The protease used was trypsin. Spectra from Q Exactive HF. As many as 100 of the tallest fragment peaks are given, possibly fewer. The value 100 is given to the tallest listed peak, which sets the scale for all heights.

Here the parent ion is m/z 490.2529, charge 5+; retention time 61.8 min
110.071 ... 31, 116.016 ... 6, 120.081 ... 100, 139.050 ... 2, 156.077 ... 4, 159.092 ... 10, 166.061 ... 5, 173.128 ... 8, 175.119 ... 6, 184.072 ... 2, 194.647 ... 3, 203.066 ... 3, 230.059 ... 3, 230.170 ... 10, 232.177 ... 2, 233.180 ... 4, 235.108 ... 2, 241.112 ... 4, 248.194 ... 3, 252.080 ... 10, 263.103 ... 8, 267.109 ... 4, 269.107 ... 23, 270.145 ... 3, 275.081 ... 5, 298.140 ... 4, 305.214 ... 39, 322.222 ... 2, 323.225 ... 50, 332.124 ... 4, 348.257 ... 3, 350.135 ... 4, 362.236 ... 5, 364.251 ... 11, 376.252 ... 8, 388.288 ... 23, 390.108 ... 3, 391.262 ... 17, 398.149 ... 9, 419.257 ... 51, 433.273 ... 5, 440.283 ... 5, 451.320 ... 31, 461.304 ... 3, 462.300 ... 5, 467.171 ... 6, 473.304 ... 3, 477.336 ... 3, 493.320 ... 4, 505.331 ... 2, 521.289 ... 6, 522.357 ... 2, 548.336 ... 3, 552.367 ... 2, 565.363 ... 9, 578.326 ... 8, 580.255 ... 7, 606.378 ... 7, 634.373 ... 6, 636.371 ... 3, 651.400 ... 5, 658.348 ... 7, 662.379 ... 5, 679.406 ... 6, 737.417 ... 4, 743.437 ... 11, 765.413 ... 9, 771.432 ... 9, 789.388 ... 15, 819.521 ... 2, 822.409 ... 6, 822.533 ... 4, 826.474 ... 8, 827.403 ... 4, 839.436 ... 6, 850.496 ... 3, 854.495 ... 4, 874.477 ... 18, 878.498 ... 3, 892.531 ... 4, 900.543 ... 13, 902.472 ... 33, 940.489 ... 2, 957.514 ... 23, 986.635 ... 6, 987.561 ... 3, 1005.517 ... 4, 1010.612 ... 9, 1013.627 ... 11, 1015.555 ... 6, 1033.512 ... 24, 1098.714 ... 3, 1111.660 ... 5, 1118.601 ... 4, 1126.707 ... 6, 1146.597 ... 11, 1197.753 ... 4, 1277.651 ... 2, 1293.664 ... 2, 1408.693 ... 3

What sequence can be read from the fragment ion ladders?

Since the precursor at m/z 490.2529 has charge 5+, its neutral mass is 2446.228 Da.

The y series goes from the C-terminus, and its starting value is water plus a proton (19.018):
y1 451.320: +432.302 = K(+304.21)
y2 565.363: +114.043 = N
y3 679.406: +114.043 = N
y4 839.436: +160.030 = C(+57.02)
How far from the last y ion to MH+? 1607.80 = an unassigned stretch

Reading the b ions from the N-terminus, with a proton (1.007) as the start:
b 789.388: +788.381 = an unassigned stretch
b 902.472: +113.084 = L/I
b 1033.512: +131.040 = M
b 1146.597: +113.085 = L/I
b 1293.664: +147.067 = F
b 1408.693: +115.029 = D

Joining the ladders at b 1408.693 and y 839.436: 200.11 = a mass that would fit L/I + S, or T + V

The steps fix {788.381}LMLFD{200.11}C(cam)NNK(tmtpro), where a mass stands for residues that they leave open. I and L are not distinguished.

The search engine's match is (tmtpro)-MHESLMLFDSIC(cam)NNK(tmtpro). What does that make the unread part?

(tmtpro)-MHES weighs 788.381, for the gap of 788.381.
SI weighs 200.116, for the gap of 200.11.
The whole peptide comes to 2446.230 Da, against 2446.228 measured.

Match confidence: 99%
Annotation:
imm(H): 110.071
imm(F): 120.081
whole tag: 305.214
internal FDS-H2O: 332.124
internal FDS: 350.135
y1: 451.320
y2-NH3: 548.336
y2: 565.363
y3-NH3: 662.379
y3: 679.406
b4: 789.388
y4-NH3: 822.409
y4: 839.436
a5: 874.477
b5: 902.472
a6: 1005.517
b6: 1033.512
a7: 1118.601
b7: 1146.597
b8: 1293.664
b9: 1408.693